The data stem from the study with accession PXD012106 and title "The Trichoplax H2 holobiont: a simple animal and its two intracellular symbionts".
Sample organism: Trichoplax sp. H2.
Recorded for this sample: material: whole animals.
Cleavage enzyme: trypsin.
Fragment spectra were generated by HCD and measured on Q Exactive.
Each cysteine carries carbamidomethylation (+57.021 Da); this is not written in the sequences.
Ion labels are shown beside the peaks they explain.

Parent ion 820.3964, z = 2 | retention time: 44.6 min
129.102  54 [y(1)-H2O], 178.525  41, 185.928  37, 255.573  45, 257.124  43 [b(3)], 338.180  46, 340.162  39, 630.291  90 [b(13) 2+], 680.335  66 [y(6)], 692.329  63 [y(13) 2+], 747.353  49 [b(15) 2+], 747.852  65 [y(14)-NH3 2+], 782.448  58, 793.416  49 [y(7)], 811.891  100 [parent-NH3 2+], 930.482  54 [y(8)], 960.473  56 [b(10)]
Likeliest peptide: GAQGATSHHLGQNFSK, 90%
Mods: none
Mass error: -4.9 ppm
Cleavages seen: 6 of 15
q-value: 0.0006
From protein: Glutamyl-tRNA synthetase (TRIADDRAFT_54976, B3RQG2)
Protein positions: 1062-1077
Measured neutral mass: 1638.778 Da